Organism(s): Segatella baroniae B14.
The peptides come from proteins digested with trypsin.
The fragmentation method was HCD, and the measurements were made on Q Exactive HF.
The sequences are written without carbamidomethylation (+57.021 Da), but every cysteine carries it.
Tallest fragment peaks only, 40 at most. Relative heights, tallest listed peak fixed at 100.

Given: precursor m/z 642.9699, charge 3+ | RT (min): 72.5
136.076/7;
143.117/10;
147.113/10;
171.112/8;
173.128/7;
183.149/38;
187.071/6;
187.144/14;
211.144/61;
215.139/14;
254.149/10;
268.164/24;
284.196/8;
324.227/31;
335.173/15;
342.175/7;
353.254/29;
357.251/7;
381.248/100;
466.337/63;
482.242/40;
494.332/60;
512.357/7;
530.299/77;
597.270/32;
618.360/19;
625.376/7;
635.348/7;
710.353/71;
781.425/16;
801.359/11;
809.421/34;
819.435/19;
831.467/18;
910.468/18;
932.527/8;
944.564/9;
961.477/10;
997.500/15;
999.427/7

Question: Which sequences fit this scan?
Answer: ITGIDDGEESTVLDFGMK (99%)

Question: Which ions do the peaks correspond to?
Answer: y_1 = 147.113, y_3 = 335.173, y_4 = 482.242, y_5 = 597.270, y_6 = 710.353, y_7 = 809.421, y_8 = 910.468, y_9 = 997.500, b_2 = 215.139, b_8 = 801.359, b_3-18 = 254.149, b_10-18 = 999.427, a_2 = 187.144

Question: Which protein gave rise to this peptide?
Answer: Outer membrane protein beta-barrel domain-containing protein (PBR_1803, D8DUQ2), residues 114 to 131.

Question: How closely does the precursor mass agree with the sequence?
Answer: With a calculated m/z of 642.9716, the error comes to -2.6 ppm.

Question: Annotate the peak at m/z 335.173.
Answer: Ion y_3 is the peak at m/z 335.173: the last 3 residues (GMK), charge 1+.